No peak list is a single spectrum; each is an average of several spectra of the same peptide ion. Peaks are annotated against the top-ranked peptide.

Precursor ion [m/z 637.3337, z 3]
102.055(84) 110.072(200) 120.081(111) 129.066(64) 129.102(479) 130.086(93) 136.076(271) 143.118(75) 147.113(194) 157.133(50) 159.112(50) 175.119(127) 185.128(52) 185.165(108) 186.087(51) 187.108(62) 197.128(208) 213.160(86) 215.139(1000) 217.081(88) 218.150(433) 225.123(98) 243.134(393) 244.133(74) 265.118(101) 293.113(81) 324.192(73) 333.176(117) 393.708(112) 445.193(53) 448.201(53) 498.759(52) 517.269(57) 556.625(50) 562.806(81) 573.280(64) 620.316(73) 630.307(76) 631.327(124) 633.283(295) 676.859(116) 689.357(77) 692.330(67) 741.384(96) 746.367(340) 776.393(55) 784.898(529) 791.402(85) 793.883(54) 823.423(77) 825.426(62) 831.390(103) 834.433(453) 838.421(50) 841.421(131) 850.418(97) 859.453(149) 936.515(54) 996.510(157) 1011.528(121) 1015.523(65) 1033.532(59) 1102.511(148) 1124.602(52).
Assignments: 147.11 [y1], 218.15 [y2], 333.18 [y3], 448.20 [y4], 633.28 [y6], 746.37 [y7], 859.45 [y8], 996.51 [y9], 498.76 [y9²⁺], 1124.60 [y10], 562.81 [y10²⁺], 620.32 [y11²⁺], 676.86 [y12²⁺], 741.38 [y13²⁺], 784.90 [y14²⁺], 834.43 [y15²⁺], 556.63 [y15³⁺], 243.13 [b2], 129.10 [y1-H2O], 130.09 [y1-NH3], 776.39 [y14-NH3²⁺], 825.43 [y15-H2O²⁺], 225.12 [b2-H2O], 324.19 [b3-H2O], 1033.53 [b9-H2O], 517.27 [b9-H2O²⁺], 102.06 [a1], 215.14 [a2], 631.33 [p-H2O³⁺], 159.11 [internal VS-CO], 185.17 [internal IV-CO], 186.09 [internal GQ], 187.11 [internal VS], 213.16 [internal IV], 217.08 [internal SE], 244.13 [internal DK], 445.19 [internal SELD], 110.07 [H immonium]
Peptide matches: {"EIVSELDKHIIGQDN[+0.9840]AK": "99%"}
Modifications: deamidation on N15; Share of listed intensity explained: 72%; Cleavages seen: 14 of 16; Residues the ladder does not order: E1-I2, G12-Q13

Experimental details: The sample analysed here came from Escherichia coli. Fragmentation technique: HCD.